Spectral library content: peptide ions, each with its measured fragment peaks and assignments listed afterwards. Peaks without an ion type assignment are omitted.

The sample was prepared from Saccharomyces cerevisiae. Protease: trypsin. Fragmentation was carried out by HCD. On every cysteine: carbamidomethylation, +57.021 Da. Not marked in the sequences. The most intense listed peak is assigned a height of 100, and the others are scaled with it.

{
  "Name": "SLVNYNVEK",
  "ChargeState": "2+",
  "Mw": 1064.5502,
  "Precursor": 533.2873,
  "mz": [84.05,84.08,86.10,87.06,102.06,129.10,130.09,136.08,147.12,173.13,183.12,201.13,491.23,524.28,652.34,766.39,865.46],
  "abundance": [21,22,93,10,29,28,15,22,24,100,14,48,8,9,12,29,32],
  "ann": ["imm. E-H2O","imm. K-NH3","imm. L/I","imm. N","imm. E","y1-H2O+","y1-NH3+","imm. Y","y1+","a2+","b2-H2O+","b2+","internal VNYN","precursor-H2O++","y5+","y6+","y7+"]
}
Estimated probability: 0.98

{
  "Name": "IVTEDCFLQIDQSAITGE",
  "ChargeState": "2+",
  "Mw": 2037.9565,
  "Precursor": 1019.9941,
  "mz": [120.08,148.06,185.17,205.08,213.16,306.13,419.22,865.39,978.47,1088.51,1106.53,1219.61],
  "abundance": [79,66,35,81,51,100,37,51,74,23,78,46],
  "ann": ["imm. F","y1+","a2+","y2+","b2+","y3+","y4+","b7+","b8+","b9-H2O+","b9+","b10+"]
}
Estimated probability: 0.99

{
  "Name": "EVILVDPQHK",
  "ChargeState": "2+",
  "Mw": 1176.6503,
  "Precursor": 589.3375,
  "mz": [84.08,86.10,102.06,110.07,129.10,130.09,147.11,199.18,201.13,211.11,227.18,229.12,266.16,284.17,324.20,342.21,394.22,418.74,437.28,455.29,475.28,491.28,509.29,624.32,723.39,836.47,949.55],
  "abundance": [13,79,8,12,43,18,42,17,65,16,15,64,8,23,16,30,9,10,7,7,10,9,100,34,48,52,27],
  "ann": ["imm. K-NH3","imm. L/I","a1+","imm. H","y1-H2O+","y1-NH3+","y1+","internal IL-CO","a2+","b2-H2O+","internal IL","b2+","y2-H2O+","y2+","b3-H2O+","b3+","y3-H2O+","y7++","b4-H2O+","b4+","y8++","y4-H2O+","y4+","y5+","y6+","y7+","y8+"]
}
Estimated probability: 0.99